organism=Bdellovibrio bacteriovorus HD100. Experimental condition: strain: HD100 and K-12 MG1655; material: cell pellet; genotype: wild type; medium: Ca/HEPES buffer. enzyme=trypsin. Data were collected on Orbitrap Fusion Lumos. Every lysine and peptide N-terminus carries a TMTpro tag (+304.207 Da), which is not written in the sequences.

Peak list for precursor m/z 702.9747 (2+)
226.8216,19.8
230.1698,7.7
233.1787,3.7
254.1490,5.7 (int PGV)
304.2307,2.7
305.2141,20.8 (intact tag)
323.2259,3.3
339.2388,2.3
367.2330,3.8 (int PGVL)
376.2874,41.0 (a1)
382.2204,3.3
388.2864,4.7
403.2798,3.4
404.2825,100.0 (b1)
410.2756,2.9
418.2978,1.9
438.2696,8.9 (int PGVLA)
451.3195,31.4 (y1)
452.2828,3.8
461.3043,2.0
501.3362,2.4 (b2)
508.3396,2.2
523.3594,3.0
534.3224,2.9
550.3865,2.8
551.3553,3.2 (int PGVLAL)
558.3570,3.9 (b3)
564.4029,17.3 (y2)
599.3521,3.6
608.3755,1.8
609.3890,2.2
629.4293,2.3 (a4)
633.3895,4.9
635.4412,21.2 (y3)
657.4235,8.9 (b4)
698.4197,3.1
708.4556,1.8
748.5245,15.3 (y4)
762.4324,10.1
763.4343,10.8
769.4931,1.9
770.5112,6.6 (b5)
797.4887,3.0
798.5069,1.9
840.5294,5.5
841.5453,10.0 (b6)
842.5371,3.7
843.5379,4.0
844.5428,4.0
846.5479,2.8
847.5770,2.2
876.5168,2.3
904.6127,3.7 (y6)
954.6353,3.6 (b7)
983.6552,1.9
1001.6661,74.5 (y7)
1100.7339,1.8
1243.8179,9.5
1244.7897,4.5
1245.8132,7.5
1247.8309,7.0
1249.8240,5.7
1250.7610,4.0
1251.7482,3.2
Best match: VPGVLALK
Confidence: 0.99
Other candidates: none
Mods: only the fixed ones
Elemental formula: C54[13C]14H119N11[15N]4O15
Monoisotopic mass: 1403.9361 Da
Precursor mass error: -0.9 ppm
Backbone bonds with an ion: 7 of 7
Source protein: Serine aminopeptidase S33 domain-containing protein (Bd0878, Q6MPH6)
Species: Bdellovibrio bacteriovorus
Precursor neutral mass: 1403.935 Da